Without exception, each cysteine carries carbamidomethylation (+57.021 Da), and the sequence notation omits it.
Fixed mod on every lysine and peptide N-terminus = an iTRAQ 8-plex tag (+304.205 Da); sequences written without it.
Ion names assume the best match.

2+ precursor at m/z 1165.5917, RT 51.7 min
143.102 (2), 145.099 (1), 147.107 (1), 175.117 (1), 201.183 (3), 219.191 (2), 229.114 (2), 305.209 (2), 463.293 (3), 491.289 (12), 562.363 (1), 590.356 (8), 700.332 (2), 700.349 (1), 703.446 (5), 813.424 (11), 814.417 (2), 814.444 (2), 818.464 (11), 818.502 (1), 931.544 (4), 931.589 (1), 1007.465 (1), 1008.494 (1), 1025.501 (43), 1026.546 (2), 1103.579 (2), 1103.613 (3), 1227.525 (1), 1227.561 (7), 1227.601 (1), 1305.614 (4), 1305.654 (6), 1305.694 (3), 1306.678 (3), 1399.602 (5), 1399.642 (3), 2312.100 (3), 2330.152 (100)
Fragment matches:
175.117	y1 +R
700.332	y5
813.424	y6 +I
1025.501	y8 +PD
1227.561	y10 +SD
1399.602	y12 +GD
491.289	b1 +W
590.356	b2 +V
703.446	b3 +L
818.464	b4 +D
931.544	b5 +I
1103.613	b7 +GD
1305.654	b9 +SD
463.293	a1
562.363	a2
2330.152	precursor
305.209	intact tag
Proposed peptide: WVLDIGDSDPDIFYTNR (confidence 0.99)
Elemental formula: C99[13C]7H156N25[15N]O33
Bonds covered: 10 of 16
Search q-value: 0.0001
Source protein: Beta-amylase (Ahy_A03g015471, A0A445E0P5)
Stretches of unproven order: G6-D7, S8-D9, P10-D11, F13-N16

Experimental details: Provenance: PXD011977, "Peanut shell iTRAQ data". This sample is of Arachis hypogaea origin. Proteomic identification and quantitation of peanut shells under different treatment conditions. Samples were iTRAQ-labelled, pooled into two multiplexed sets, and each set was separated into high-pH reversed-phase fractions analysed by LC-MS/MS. Proteins were proteolysed with trypsin. Note that the instrument was TripleTOF 5600.